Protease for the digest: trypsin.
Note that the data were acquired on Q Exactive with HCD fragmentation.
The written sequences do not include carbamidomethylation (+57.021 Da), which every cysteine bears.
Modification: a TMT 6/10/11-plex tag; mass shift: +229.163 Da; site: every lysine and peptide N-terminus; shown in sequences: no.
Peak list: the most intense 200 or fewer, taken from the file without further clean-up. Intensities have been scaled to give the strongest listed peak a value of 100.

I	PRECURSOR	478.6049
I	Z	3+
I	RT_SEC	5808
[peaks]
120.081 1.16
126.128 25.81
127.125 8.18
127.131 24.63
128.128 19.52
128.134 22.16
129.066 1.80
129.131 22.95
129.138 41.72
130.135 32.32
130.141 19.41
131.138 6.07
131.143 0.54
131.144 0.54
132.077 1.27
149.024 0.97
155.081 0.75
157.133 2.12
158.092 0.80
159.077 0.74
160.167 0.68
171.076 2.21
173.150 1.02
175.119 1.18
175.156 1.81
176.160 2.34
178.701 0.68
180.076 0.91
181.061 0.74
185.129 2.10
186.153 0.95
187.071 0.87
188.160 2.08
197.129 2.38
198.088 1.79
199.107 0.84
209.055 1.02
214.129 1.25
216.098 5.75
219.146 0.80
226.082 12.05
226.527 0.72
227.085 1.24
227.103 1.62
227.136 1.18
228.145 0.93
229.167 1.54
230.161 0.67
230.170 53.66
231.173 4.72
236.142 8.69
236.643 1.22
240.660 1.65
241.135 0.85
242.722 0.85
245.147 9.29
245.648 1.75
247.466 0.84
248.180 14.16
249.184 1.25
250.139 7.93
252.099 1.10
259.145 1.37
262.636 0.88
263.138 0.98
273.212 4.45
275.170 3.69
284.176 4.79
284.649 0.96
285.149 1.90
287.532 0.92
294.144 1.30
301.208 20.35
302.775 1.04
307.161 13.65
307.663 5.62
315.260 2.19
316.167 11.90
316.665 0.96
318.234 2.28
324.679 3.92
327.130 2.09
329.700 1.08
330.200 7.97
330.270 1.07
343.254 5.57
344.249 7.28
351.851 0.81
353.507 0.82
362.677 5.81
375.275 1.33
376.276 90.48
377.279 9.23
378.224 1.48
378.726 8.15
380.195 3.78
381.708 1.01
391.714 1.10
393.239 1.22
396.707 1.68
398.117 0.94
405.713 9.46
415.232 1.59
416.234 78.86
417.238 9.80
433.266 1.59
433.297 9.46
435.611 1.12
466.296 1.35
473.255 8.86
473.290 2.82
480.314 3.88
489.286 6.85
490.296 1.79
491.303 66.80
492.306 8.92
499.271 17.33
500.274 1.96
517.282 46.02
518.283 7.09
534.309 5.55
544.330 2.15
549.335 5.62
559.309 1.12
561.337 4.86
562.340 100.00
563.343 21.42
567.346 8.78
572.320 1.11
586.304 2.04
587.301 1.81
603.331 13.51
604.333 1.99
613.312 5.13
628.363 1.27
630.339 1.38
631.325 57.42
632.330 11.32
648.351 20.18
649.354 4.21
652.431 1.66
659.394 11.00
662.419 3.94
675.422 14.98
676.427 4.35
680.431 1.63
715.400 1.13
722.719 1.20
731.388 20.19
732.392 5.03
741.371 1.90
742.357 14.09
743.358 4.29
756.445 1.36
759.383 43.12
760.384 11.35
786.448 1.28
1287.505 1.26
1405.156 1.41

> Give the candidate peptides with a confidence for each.
ADTNQLADK [very strong]

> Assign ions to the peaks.
376.276 → y(1) +K
491.303 → y(2) +D
562.340 → y(3) +A
675.422 → y(4) +L
301.208 → b(1) +A
416.234 → b(2) +D
517.282 → b(3) +T
631.325 → b(4) +N
759.383 → b(5) +Q
473.290 → y(2)-H2O
544.330 → y(3)-H2O
329.700 → y(4)-NH3²⁺
786.448 → y(5)-NH3
393.239 → y(5)-H2O²⁺
499.271 → b(3)-H2O
613.312 → b(4)-H2O
741.371 → b(5)-H2O
742.357 → b(5)-NH3
273.212 → a(1)
489.286 → a(3)
603.331 → a(4)
731.388 → a(5)
157.133 → internal LA-CO
159.077 → internal AD-CO
185.129 → internal LA
187.071 → internal AD
198.088 → internal TN-H2O
216.098 → internal TN
230.170 → whole tag
126.128 → tag reporter
127.125 → tag reporter
127.131 → tag reporter
128.128 → tag reporter
128.134 → tag reporter
129.131 → tag reporter
129.138 → tag reporter
130.135 → tag reporter
130.141 → tag reporter
131.138 → tag reporter
131.143 → tag reporter
131.144 → tag reporter
231.173 → whole tag+i
377.279 → y(1)+i
417.238 → b(2)+i
492.306 → y(2)+i
500.274 → b(3)-H2O+i
518.283 → b(3)+i
563.343 → y(3)+i
604.333 → a(4)+i
632.330 → b(4)+i
676.427 → y(4)+i
732.392 → a(5)+i
743.358 → b(5)-NH3+i
760.384 → b(5)+i
Probably co-isolated: IHSLPPEGK [z=3] - y(2) 433.297, b(2) 480.314, b(3) 567.346, y(4) 659.394, b(4) 680.431, y(5) 756.445